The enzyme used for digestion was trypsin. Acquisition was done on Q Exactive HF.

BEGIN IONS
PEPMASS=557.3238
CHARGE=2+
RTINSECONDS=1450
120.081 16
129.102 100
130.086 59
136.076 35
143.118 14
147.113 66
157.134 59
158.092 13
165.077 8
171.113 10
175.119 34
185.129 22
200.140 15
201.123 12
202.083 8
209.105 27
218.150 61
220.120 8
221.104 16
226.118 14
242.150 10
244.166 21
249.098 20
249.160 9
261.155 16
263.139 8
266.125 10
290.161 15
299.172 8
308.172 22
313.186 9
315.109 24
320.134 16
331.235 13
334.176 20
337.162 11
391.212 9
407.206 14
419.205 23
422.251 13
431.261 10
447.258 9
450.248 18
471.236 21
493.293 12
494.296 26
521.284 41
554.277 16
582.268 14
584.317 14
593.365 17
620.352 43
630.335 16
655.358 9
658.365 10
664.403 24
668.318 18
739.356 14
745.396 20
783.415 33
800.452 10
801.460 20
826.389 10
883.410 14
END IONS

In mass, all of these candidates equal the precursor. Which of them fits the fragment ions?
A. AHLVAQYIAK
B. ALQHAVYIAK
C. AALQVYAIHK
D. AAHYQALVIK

Candidate B.

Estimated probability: 99%
Matched peaks: 129.102 = y1-H2O+ | 147.113 = y1+ | 218.150 = y2+ | 157.134 = a2+ | 130.086 = y1-NH3+ | 620.352 = b6+ | 521.284 = b5+ | 136.076 = imm. Y | 783.415 = b7+ | 209.105 = int(HA) | 494.296 = y4+ | 664.403 = y6+ | 185.129 = b2+ | 308.172 = int(HAV) | 471.236 = int(HAVY) | 334.176 = int(AVY) | 801.460 = y7+ | 450.248 = b4+ | 593.365 = y5+ | 200.140 = y2-H2O+ | 143.118 = int(AV-CO) | 422.251 = a4+ | 331.235 = y3+ | 201.123 = y2-NH3+ | 337.162 = int(QHA) | 171.113 = int(AV) | 242.150 = int(LQ) | 266.125 = int(QH) | 447.258 = int(AVYI) | 313.186 = b3+ | 263.139 = int(VY)